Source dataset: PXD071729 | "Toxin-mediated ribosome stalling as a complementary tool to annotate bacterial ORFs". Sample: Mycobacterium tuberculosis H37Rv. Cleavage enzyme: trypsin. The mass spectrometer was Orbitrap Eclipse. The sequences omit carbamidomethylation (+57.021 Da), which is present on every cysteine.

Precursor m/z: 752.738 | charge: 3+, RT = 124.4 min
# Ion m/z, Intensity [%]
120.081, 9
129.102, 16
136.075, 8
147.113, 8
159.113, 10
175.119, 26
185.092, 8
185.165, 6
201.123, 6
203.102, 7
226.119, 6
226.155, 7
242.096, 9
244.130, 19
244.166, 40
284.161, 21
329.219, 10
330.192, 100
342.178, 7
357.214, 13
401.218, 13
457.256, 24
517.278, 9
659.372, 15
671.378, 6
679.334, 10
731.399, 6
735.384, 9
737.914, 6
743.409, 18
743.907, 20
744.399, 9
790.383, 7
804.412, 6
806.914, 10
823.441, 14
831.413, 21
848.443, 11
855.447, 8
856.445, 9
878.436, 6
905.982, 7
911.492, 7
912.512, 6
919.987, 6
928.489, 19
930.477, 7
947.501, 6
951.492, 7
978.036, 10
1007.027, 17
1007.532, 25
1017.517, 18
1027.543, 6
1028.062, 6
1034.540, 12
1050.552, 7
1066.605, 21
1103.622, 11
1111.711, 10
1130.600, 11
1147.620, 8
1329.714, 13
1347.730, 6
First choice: TTVVFNDGKEVPANLVGRDPK - fairly high
Modified residues: none
Intensity explained: 27%
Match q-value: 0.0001
From protein: Probable serine protease HtrA1 (htrA1, O06291)
Measured neutral mass: 2255.192 Da
Stretches of unproven order: F5-V11, P12-L15, V16-D19
Matched peaks:
120.081 Imm-F
129.102 y1-H2O
147.113 y1
185.092 b2-H2O
203.102 b2
226.155 y2-H2O
244.166 y2
284.161 b3-H2O
671.378 y6
919.987 y17-NH3++
928.489 y17++
978.036 y18++
1007.027 b19++
1007.532 b19++ isotope
1027.543 y19++
1066.605 y10
Apparently also in the isolation window: SVGLLSVGAYRPER/2 at m/z 752.42, with y1 175.119, b3 244.130, b4 357.214, y3 401.218, y7 848.443, y8 947.501, y9 1034.540, b11 1103.622, y10 1147.620, b13 1329.714